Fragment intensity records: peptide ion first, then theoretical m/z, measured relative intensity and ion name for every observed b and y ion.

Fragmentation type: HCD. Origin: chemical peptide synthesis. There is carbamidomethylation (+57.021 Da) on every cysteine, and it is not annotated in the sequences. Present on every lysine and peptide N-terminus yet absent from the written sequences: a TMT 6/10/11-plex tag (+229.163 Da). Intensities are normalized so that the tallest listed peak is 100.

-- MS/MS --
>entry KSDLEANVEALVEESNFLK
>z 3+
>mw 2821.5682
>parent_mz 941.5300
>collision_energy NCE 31
Peak m/z  rel_int  Annotation
376.276  21  y1
395.247  9  b3++
451.789  1  b4++
489.360  18  y2
516.310  7  b5++
551.829  6  b6++
608.851  30  b7++
636.428  12  y3
658.385  30  b8++
722.906  55  b9++
750.471  13  y4
758.425  100  b10++
789.487  3  b3
814.967  67  b11++
837.503  24  y5
864.501  26  b12++
902.571  1  b4
929.022  20  b13++
966.546  21  y6
993.543  13  b14++
1031.614  3  b5
1037.059  5  b15++
1094.081  4  b16++
1095.588  41  y7
1102.651  3  b6
1167.615  7  b17++
1194.657  25  y8
1216.694  4  b7
1224.157  3  b18++
1307.741  9  y9
1315.762  4  b8
1378.778  7  y10
1444.805  4  b9
1507.821  5  y11
1515.842  4  b10
1628.926  3  b11
1727.994  1  b12

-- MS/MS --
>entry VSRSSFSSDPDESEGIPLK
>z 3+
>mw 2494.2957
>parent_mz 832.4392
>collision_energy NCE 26
Peak m/z  rel_int  Annotation
286.690  1  b3++
293.710  11  y3++
329.239  2  b1
376.276  28  y1
489.360  11  y2
490.772  2  b7++
534.288  2  b8++
586.413  96  y3
591.801  100  b9++
640.328  2  b10++
697.841  21  b11++
699.497  3  y4
756.518  9  y5
762.362  10  b12++
805.878  6  b13++
870.400  9  b14++
885.561  3  y6
898.910  29  b15++
955.452  9  b16++
972.593  5  y7
980.536  1  b7
1067.568  1  b8
1101.635  4  y8
1182.595  21  b9
1313.715  11  y10
1394.675  2  b11
1796.814  2  b15

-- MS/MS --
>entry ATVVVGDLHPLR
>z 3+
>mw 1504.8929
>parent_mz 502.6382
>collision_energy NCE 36
Peak m/z  rel_int  Annotation
175.119  23  y1
193.132  1  y3++
261.661  19  y4++
288.203  3  y2
301.207  7  b1
318.203  6  y5++
385.256  93  y3
402.255  33  b2
404.227  6  y7++
453.761  5  y8++
501.323  100  b3
522.315  29  y4
600.392  86  b4
635.399  34  y5
699.460  12  b5
750.426  9  y6
756.482  5  b6
807.447  50  y7
871.509  49  b7
906.516  21  y8
984.593  10  b8
1005.584  3  y9

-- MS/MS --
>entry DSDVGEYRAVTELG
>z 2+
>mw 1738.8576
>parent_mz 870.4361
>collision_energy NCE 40
Peak m/z  rel_int  Annotation
189.123  7  y2
345.197  40  b1
432.229  9  b2
547.256  100  b3
576.280  17  b8++
611.799  4  b9++
646.325  26  b4
661.333  1  b10++
698.341  1  y13++
703.346  31  b5
711.857  2  b11++
745.420  6  y7
776.378  8  b12++
832.389  70  b6
832.920  2  b13++
908.484  33  y8
995.452  13  b7
1037.526  2  y9
1094.548  10  y10
1193.616  39  y11
1308.643  4  y12
1395.675  20  y13

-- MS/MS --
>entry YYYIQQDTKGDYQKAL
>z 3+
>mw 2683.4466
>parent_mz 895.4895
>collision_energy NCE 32
Peak m/z  rel_int  Annotation
393.234  36  b1
556.297  25  b2
560.397  12  y3
688.456  6  y4
690.916  8  y8++
719.360  27  b3
741.440  100  y9++
798.953  9  y10++
831.451  16  b9++
832.444  21  b4
851.519  39  y5
859.961  4  b10++
862.983  18  y11++
917.475  51  b11++
927.012  14  y12++
960.503  15  b5
966.546  5  y6
983.554  16  y13++
999.006  5  b12++
1023.567  15  y7
1063.036  6  b13++
1065.086  11  y14++
1088.561  5  b6
1146.617  26  y15++
1203.588  32  b7
1380.825  3  y8

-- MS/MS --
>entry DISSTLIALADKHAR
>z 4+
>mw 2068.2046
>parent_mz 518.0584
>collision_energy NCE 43
Peak m/z  rel_int  Annotation
175.119  24  y1
246.156  5  y2
309.517  1  y6+++
345.197  27  b1
347.212  2  y7+++
370.740  57  y4++
383.215  5  y3
428.254  10  y5++
458.281  29  b2
463.772  32  y6++
520.314  44  y7++
545.313  26  b3
555.833  100  y8++
612.375  45  y9++
632.345  21  b4
668.917  7  y10++
733.393  40  b5
740.473  2  y4
846.477  14  b6
855.500  2  y5
926.537  3  y6
959.561  1  b7
1039.621  1  y7

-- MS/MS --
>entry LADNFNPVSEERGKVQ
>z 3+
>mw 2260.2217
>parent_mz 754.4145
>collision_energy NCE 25
Peak m/z  rel_int  Annotation
147.076  7  y1
246.145  5  y2
343.254  53  b1
408.766  51  y5++
414.291  20  b2
473.288  89  y6++
529.318  100  b3
537.809  4  y7++
581.325  4  y8++
603.403  1  y3
643.361  12  b4
660.424  16  y4
679.385  21  y10++
736.407  12  y11++
790.430  9  b5
801.410  5  b12++
866.963  44  y13++
904.473  19  b6
924.476  7  y14++
959.995  13  y15++
1100.594  4  b8
1316.668  5  b10

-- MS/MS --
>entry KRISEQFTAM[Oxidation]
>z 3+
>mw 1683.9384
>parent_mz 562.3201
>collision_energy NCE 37
Peak m/z  rel_int  Annotation
166.053  78  y1
237.090  27  y2
338.138  2  y3
372.268  4  b2++
536.848  38  b5++
600.877  100  b6++
674.411  60  b7++
724.935  68  b8++
760.453  17  b9++
1072.688  3  b5
1200.746  3  b6

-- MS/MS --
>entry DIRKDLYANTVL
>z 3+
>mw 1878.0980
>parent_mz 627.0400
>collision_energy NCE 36
Peak m/z  rel_int  Annotation
132.102  25  y1
231.170  18  y2
345.197  75  b1
458.281  1  b2
486.324  4  b4++
517.298  24  y5
543.837  57  b5++
600.379  8  b6++
681.911  17  b7++
711.419  4  y10++
717.429  22  b8++
767.961  28  y11++
774.451  100  b9++
793.445  1  y7
824.975  57  b10++
874.509  6  b11++

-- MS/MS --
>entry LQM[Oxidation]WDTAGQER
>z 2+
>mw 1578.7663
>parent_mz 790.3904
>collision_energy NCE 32
Peak m/z  rel_int  Annotation
175.119  33  y1
343.254  44  b1
471.313  33  b2
560.279  11  y5
661.326  100  y6
776.353  11  y7
919.455  22  b5
962.433  11  y8